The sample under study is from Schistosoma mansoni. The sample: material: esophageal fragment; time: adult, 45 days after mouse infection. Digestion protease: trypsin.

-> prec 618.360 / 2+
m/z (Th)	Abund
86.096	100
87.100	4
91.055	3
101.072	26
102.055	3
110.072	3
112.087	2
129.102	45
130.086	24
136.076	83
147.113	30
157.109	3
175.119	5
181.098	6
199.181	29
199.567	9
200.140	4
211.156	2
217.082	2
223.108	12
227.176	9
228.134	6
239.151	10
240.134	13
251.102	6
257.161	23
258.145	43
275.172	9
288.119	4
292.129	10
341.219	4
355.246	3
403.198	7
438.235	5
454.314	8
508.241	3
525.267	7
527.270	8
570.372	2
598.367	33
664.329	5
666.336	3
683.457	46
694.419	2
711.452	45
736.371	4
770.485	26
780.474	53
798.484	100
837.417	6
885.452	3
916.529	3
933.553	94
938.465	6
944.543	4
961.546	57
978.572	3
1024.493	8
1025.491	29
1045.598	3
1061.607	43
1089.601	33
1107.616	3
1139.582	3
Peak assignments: imm. L/I at 86.096 | b8 at 798.484 | a9 at 933.553 | imm. Y at 136.076 | b9 at 961.546 | b8-H2O at 780.474 | a7 at 683.457 | b7 at 711.452 | y1-H2O at 129.102 | y2-NH3 at 258.145 | y10-H2O at 1061.607 | b10 at 1089.601 | b6 at 598.367 | y1 at 147.113 | a8 at 770.485 | imm. Q at 101.072 | y1-NH3 at 130.086 | y2-H2O at 257.161 | int SY-CO at 223.108 | b2-NH3 at 239.151 | int YQ at 292.129 | y2 at 275.172 | b4 at 454.314 | y4 at 525.267 | int SY at 251.102 | y3 at 438.235 | imm. L/I M+1 at 87.100 | y4-NH3 at 508.241 | b3 at 355.246 | b7-NH3 at 694.419 | imm. R-NH3 at 112.087 | a6 at 570.372
Rank 1: RVVVSGISYQK
Match confidence: near certain
Mods: none
Theoretical neutral mass: 1234.7034 Da
Matched intensity: 83%
Cleavages seen: 7 of 10
Measured neutral mass: 1234.705 Da
Order taken from the database: R1-V3, S5-G6